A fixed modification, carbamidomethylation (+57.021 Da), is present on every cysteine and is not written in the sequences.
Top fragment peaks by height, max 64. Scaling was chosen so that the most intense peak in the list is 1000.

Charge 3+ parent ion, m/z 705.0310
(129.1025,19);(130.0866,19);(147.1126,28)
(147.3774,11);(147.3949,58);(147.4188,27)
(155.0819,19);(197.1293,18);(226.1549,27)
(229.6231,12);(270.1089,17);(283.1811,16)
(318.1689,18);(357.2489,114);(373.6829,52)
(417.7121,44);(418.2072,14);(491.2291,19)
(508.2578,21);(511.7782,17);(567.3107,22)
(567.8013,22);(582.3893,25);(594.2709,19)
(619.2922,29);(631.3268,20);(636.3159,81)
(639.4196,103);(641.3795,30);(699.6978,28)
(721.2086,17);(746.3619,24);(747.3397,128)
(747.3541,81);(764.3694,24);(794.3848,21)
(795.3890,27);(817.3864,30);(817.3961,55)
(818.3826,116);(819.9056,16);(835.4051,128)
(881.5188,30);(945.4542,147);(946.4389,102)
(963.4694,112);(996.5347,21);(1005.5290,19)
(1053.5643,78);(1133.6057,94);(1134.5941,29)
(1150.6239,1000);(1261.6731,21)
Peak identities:
| m/z | ion |
|---|---|
| 147.1126 | y1 |
| 357.2489 | y3 |
| 582.3893 | y5 |
| 639.4196 | y6 |
| 881.5188 | y8 |
| 996.5347 | y9 |
| 1053.5643 | y10 |
| 1150.6239 | y11 |
| 508.2578 | b4 |
| 636.3159 | b5 |
| 764.3694 | b6 |
| 835.4051 | b7 |
| 418.2072 | b7^2+ |
| 963.4694 | b8 |
| 129.1025 | y1-H2O |
| 130.0866 | y1-NH3 |
| 1133.6057 | y11-NH3 |
| 631.3268 | y12-NH3^2+ |
| 491.2291 | b4-NH3 |
| 619.2922 | b5-NH3 |
| 746.3619 | b6-H2O |
| 747.3397 | b6-NH3 |
| 373.6829 | b6-H2O^2+ |
| 817.3961 | b7-H2O |
| 818.3826 | b7-NH3 |
| 945.4542 | b8-H2O |
| 946.4389 | b8-NH3 |
| 155.0819 | int(PG) |
| 226.1549 | int(PK) |
| 270.1089 | int(PGD) |
Assignment: QLEHQQAQPGDNQGPKPLK (confidence 99%)
PTMs: none
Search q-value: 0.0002
From protein: LIM domain and actin-binding protein 1 isoform X1 (LOC113496135, A0A7E5VRU4)
Location: 558-576
Species: Trichoplusia ni
Neutral mass: 2112.071 Da

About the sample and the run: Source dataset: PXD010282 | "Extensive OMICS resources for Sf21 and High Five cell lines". The study's record names Spodoptera frugiperda and Trichoplusia ni. Sample details: strain: High Five; material: cells; extract: tryptic peptides, high pH reversed-phase prefractionated; method: MaxQuant Andromeda peak list, HCD FTMS. Protein digestion was performed with trypsin. The software merged each recognised isotope cluster into one peak at charge 1.